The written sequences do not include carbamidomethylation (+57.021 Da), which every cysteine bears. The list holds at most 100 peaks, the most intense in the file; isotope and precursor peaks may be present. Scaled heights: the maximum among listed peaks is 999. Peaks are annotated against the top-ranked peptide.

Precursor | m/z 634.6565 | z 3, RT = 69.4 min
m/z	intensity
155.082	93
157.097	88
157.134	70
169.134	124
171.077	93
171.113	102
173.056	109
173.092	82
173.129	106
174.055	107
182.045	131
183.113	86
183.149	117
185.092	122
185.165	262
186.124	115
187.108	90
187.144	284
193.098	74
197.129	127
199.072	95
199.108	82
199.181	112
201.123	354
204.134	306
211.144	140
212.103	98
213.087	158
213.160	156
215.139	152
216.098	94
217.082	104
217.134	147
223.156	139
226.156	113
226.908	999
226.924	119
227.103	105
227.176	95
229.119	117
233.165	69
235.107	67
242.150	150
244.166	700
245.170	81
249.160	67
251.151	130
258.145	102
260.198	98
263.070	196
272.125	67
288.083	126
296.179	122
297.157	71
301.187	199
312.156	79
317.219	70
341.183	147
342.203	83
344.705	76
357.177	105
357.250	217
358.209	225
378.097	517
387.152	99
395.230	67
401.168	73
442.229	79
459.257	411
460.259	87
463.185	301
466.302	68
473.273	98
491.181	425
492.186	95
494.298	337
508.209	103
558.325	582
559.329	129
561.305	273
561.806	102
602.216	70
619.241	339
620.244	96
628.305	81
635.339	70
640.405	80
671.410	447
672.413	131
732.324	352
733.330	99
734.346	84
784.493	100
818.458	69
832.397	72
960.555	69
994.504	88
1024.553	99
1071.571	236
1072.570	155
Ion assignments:
244.166: y2 +PK
358.209: y3 +N
459.257: y4 +T
558.325: y5 +V
671.410: y6 +L
784.493: y7 +L
1071.571: y10 +GDD
263.070: b2 +DM[Oxidation]
378.097: b3 +D
491.181: b4 +I
619.241: b5 +Q
732.324: b6 +I
226.156: y2-H2O
341.183: y3-NH3
442.229: y4-NH3
199.072: b2-CH4SO
602.216: b5-NH3
463.185: a4
272.125: int. VGD
288.083: int. GDD
342.203: int. DLL
357.177: int. DIQ
387.152: int. VGDD
401.168: int. GDDL
245.170: y2 M+1
460.259: y4 M+1
492.186: b4 M+1
559.329: y5 M+1
620.244: b5 M+1
672.413: y6 M+1
733.330: b6 M+1
1072.570: y10 M+1
First choice: DM[Oxidation]DIQIVGDDLLVTNPK 99%
Modified residues: oxidation on M2; Chemical formula: C81H136N20O30S; Calculated mass: 1900.9452 Da; Mass error: +1.3 ppm; Share of listed intensity explained: 43%; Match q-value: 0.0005; Protein match: Enolase (O02654); Order not shown by the fragments: D1-M2, G8-D10, P16-K17

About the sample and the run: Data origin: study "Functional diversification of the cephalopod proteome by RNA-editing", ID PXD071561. The analysed material came from Doryteuthis pealeii. Peptides were generated by digestion with trypsin. Tandem mass spectra were obtained on Orbitrap Exploris 480 by means of HCD fragmentation.